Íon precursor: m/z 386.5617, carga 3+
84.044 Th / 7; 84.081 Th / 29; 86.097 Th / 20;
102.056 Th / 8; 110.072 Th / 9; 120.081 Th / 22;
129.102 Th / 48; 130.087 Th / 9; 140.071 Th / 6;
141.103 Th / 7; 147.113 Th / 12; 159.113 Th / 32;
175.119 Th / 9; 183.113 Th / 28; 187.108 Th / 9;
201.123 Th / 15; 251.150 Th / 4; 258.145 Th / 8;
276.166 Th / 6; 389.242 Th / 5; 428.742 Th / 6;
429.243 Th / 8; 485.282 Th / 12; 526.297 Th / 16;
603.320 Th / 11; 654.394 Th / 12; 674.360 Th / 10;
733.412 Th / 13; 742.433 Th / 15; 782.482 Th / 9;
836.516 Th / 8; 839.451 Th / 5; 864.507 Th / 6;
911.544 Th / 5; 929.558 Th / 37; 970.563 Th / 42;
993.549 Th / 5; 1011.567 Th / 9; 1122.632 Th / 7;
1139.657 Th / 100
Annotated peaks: 147.113 is y1, 389.242 is y3, 526.297 is y4, 654.394 is y5, 782.482 is y6, 929.558 is y7, 1011.567 is b8, 129.102 is y1-H2O, 130.087 is y1-NH3, 258.145 is y2-H2O, 911.544 is y7-H2O, 864.507 is b7-H2O, 993.549 is b8-H2O, 102.056 is a1, 201.123 is a2, 84.044 is Imm-E-H2O, 84.081 is Imm-K-NH3, 86.097 is Imm-L/I, 110.072 is Imm-H, 120.081 is Imm-F
Candidate: EVFKKHIEK
Estimated confidence: 0.99
Molecular formula: C54H88N14O14; Monoisotopic mass: 1156.6604 Da; Backbone bonds with an ion: 6 of 8; Protein match: Calcium-dependent secretion activator 1 (CADPS, Q9ULU8); Observed mass: 1156.663 Da; Residues whose order the peaks leave open: E1-V2, I7-E8

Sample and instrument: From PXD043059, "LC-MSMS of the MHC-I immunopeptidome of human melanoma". The biological source of the sample is Homo sapiens. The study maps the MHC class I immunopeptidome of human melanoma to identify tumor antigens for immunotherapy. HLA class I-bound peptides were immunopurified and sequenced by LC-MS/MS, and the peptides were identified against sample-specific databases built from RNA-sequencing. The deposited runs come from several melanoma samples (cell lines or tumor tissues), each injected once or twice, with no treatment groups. Measurement was carried out with no protease digestion. Acquired on orbitrap.